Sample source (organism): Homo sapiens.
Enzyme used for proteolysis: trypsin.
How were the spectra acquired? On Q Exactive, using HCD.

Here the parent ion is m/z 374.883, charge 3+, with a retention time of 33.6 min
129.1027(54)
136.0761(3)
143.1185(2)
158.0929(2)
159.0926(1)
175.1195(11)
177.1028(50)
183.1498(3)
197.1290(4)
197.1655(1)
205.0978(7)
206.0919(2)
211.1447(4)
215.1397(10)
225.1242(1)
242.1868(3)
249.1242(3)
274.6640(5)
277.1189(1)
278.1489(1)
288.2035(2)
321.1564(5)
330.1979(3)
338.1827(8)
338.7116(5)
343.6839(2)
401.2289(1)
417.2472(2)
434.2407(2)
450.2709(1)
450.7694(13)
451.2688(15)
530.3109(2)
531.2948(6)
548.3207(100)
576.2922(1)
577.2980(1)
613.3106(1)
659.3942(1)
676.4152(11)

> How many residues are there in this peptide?
Peptide length = 9 residues.

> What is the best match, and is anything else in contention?
GFELKPLYR 0.99

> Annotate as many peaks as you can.
- 136.0761: imm(Y)
- 158.0929: y1-NH3
- 175.1195: y1
- 177.1028: a2
- 183.1498: internal PL-CO
- 205.0978: b2
- 211.1447: internal PL
- 242.1868: internal LK
- 249.1242: internal FE-CO
- 274.6640: y4++
- 277.1189: internal FE
- 321.1564: y2-NH3
- 330.1979: y5-NH3++
- 338.1827: y2
- 338.7116: y5++
- 434.2407: y3-NH3
- 450.7694: y7-H2O++
- 451.2688: y3
- 530.3109: y4-H2O
- 531.2948: y4-NH3
- 548.3207: y4
- 659.3942: y5-NH3
- 676.4152: y5

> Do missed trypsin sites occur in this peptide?
No missed cleavages.